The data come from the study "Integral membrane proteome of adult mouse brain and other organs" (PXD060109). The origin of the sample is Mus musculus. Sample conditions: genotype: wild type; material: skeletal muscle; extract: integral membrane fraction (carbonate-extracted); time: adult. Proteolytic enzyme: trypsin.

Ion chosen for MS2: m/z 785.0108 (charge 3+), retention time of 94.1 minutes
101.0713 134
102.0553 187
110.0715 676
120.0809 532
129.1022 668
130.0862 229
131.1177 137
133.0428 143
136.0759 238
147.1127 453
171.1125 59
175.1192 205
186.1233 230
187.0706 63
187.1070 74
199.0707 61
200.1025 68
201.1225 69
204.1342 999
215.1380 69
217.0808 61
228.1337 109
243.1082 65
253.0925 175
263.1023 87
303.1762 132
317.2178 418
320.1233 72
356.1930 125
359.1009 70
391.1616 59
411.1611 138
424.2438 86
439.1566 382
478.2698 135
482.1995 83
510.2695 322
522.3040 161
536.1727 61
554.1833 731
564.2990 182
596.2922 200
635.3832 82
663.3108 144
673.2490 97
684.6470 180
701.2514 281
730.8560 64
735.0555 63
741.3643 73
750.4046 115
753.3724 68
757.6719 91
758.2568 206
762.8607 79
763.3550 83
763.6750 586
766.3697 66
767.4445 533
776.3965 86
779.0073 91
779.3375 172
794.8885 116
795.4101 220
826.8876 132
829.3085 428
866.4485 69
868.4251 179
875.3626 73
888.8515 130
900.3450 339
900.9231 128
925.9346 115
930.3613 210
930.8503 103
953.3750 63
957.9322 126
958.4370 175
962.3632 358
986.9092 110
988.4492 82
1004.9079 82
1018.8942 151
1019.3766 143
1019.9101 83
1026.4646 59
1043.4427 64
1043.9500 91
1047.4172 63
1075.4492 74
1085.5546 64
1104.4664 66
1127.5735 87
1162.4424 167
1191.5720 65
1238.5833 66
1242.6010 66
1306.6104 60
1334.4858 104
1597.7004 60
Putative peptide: [Formyl]-SGEHDFGAAFDGDGDRNM[Oxidation]ILGK
How sure: favoured
Other candidates: S[Formyl]GEHDFGAAFDGDGDRNM[Oxidation]ILGK, outside chance
The fragments leave the site open.
From protein: Phosphoglucomutase-1 (Pgm1, Q9D0F9)
Position in protein: 278-299
Precursor neutral mass: 2352.011 Da
Ions assigned, assuming the first:
ion	m/z
imm. E	102.0553
imm. H	110.0715
imm. F	120.0809
y1-H2O	129.1022
y1-NH3	130.0862
y1	147.1127
int. LG	171.1125
y2-H2O	186.1233
int. GE	187.0706
y2-NH3	187.1070
int. GAA	200.1025
y2	204.1342
int. HD	253.0925
int. DF	263.1023
y3	317.2178
int. DFG	320.1233
int. DFGA	391.1616
a4	411.1611
y7 2+	424.2438
b4	439.1566
y9-CH4SO 2+	478.2698
y9 2+	510.2695
b5-H2O	536.1727
b5	554.1833
y11 2+	596.2922
y19 3+	684.6470
b6	701.2514
y14-CH4SO 2+	730.8560
y14 2+	762.8607
parent-CH4SO 3+	763.6750
parent-H2O 3+	779.0073
parent-NH3 3+	779.3375
y16-CH4SO 2+	794.8885
y16 2+	826.8876
b8	829.3085
b17 2+	888.8515
b9	900.3450
y18-CH4SO 2+	925.9346
y18 2+	957.9322
y18 2+ 13C	958.4370
b18 2+	962.3632
y19 2+	1026.4646
b10	1047.4172
b20 2+	1075.4492
y11-CH4SO	1127.5735
b11	1162.4424
y11	1191.5720
y12-CH4SO	1242.6010
y12	1306.6104
b13	1334.4858